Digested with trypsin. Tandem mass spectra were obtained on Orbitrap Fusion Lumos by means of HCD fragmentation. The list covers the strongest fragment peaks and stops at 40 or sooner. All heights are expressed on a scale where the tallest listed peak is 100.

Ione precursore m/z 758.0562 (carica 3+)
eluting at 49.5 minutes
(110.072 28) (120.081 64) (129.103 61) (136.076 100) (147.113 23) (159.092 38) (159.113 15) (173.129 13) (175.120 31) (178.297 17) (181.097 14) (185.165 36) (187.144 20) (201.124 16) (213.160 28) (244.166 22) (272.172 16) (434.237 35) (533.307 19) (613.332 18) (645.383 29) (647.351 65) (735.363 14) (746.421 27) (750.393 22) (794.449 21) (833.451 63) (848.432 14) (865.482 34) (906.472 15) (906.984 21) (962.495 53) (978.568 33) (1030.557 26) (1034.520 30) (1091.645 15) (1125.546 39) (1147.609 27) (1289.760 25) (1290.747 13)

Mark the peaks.
Y immonium = 136.076, y1+ = 175.120, y4+ = 434.237, y5+ = 533.307, y6+ = 647.351, b6+ = 735.363, y7+ = 746.421, y8+ = 833.451, y9+ = 962.495, b9+ = 1034.520, b10+ = 1147.609

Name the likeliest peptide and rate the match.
{"LKSEYNVEALYESVNVSTAR": "secure"}

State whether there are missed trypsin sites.
The peptide has 1, after K2.